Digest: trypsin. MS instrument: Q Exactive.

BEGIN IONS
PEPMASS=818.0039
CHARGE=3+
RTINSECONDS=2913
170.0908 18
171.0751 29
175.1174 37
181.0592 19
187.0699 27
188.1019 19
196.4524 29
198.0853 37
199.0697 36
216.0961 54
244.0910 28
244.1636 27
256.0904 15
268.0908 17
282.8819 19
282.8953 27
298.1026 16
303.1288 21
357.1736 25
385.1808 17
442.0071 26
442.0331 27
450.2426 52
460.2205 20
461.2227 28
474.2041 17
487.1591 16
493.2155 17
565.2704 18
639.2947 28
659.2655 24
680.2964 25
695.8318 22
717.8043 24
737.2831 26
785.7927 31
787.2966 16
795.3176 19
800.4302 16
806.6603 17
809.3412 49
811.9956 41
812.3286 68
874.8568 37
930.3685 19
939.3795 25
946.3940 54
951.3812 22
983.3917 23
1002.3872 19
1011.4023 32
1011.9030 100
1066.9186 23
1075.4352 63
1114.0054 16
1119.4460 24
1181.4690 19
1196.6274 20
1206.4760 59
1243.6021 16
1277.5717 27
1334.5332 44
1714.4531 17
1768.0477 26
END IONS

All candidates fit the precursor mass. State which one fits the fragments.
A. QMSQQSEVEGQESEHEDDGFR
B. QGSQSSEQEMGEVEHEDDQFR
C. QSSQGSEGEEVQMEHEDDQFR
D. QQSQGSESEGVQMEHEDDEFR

Candidate C. The matched b and y ions number 1 for A, 9 for B, 14 for C and 3 for D.

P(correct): 0.99
Peak assignments: 175.1174 y1; 450.2426 y3; 565.2704 y4; 680.2964 y5; 809.3412 y6; 946.3940 y7; 1075.4352 y8; 1206.4760 y9; 1334.5332 y10; 874.8568 y14 2+; 939.3795 y15 2+; 1011.4023 y17 2+; 216.0961 b2; 303.1288 b3; 930.3685 y15-H2O 2+; 1066.9186 y18-NH3 2+; 198.0853 b2-H2O; 199.0697 b2-NH3; 188.1019 a2; 811.9956 p-H2O 3+; 812.3286 p-NH3 3+; 187.0699 internal EG; 244.0910 internal DQ; 357.1736 internal EVQ